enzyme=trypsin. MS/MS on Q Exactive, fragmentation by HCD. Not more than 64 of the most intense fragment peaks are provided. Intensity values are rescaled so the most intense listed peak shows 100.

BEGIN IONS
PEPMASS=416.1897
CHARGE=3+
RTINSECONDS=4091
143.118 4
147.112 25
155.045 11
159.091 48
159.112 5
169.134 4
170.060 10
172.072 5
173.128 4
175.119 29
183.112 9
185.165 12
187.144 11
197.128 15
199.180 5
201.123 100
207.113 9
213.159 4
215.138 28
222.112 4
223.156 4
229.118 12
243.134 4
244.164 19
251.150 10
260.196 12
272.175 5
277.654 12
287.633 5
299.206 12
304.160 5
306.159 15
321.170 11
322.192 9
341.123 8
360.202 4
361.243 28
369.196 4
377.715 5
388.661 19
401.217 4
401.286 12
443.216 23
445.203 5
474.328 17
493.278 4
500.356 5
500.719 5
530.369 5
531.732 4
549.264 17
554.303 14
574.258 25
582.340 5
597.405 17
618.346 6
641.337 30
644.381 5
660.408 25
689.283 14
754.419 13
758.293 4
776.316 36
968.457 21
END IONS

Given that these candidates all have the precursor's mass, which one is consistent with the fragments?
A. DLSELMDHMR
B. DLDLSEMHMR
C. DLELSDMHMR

C fits best.

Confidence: almost certain, 99%
Peak annotations:
  175.119 y1
  201.123 a2
  222.112 y3^2
  229.118 b2
  287.633 y4^2
  306.159 y2
  388.661 y6^2
  443.216 y3
  445.203 y7^2
  500.719 y8-H2O^2
  574.258 y4
  689.283 y5
  776.316 y6